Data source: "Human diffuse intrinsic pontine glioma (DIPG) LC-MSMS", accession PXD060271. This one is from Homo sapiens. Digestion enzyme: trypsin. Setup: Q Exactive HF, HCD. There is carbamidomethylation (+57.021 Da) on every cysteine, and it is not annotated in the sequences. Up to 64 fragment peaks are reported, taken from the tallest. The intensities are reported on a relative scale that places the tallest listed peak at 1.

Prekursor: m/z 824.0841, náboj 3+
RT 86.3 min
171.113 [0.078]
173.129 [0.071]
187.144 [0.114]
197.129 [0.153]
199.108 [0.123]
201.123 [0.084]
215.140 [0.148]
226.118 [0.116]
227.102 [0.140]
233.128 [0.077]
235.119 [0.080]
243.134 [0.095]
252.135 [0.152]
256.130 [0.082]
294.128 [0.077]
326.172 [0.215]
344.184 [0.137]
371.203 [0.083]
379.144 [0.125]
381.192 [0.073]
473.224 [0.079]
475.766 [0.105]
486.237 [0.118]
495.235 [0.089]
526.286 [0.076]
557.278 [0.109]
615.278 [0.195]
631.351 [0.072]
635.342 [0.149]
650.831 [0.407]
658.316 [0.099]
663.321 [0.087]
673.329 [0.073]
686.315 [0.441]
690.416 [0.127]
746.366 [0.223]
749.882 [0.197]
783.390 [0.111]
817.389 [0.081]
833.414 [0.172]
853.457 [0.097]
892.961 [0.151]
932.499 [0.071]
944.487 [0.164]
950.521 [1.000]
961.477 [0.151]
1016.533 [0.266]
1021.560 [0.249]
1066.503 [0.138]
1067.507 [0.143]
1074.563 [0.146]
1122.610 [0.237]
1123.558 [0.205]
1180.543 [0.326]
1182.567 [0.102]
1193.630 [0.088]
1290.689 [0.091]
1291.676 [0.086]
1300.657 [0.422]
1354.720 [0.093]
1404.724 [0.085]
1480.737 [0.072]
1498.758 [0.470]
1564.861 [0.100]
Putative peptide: APPYQEPPWGGPATAPYSLETLK (probable)
Modified residues: none
Theoretical neutral mass: 2469.2216 Da
Error: +3.6 ppm
Share of listed intensity explained: 44%
Bond coverage: 10 of 22
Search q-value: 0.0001
Source protein: Kanadaptin (SLC4A1AP, Q9BWU0)
Protein positions: 97-119
Protein's organism: Homo sapiens
Order taken from the database: A1-Q5, P7-W9, S18-K23
Peak identities:
171.113 [0.078] = n/a
173.129 [0.071] = n/a
187.144 [0.114] = n/a
197.129 [0.153] = n/a
199.108 [0.123] = n/a
201.123 [0.084] = n/a
215.140 [0.148] = n/a
226.118 [0.116] = GPA internal
227.102 [0.140] = n/a
233.128 [0.077] = n/a
235.119 [0.080] = n/a
243.134 [0.095] = n/a
252.135 [0.152] = n/a
256.130 [0.082] = n/a
294.128 [0.077] = n/a
326.172 [0.215] = LET-H2O internal
344.184 [0.137] = LET internal
371.203 [0.083] = n/a
379.144 [0.125] = n/a
381.192 [0.073] = PPW internal
473.224 [0.079] = n/a
475.766 [0.105] = y8++
486.237 [0.118] = PPYQ internal
495.235 [0.089] = PPWGG internal
526.286 [0.076] = n/a
557.278 [0.109] = b5
615.278 [0.195] = PPYQE internal
631.351 [0.072] = n/a
635.342 [0.149] = n/a
650.831 [0.407] = n/a
658.316 [0.099] = a6
663.321 [0.087] = n/a
673.329 [0.073] = n/a
686.315 [0.441] = b6
690.416 [0.127] = y6
746.366 [0.223] = n/a
749.882 [0.197] = n/a
783.390 [0.111] = n/a
817.389 [0.081] = n/a
833.414 [0.172] = n/a
853.457 [0.097] = y7
892.961 [0.151] = y17++
932.499 [0.071] = y8-H2O
944.487 [0.164] = n/a
950.521 [1.000] = y8
961.477 [0.151] = n/a
1016.533 [0.266] = n/a
1021.560 [0.249] = y9
1066.503 [0.138] = b9
1067.507 [0.143] = b9 iso1
1074.563 [0.146] = n/a
1122.610 [0.237] = y10
1123.558 [0.205] = n/a
1180.543 [0.326] = b11
1182.567 [0.102] = n/a
1193.630 [0.088] = y11
1290.689 [0.091] = y12
1291.676 [0.086] = n/a
1300.657 [0.422] = n/a
1354.720 [0.093] = n/a
1404.724 [0.085] = y14
1480.737 [0.072] = n/a
1498.758 [0.470] = n/a
1564.861 [0.100] = n/a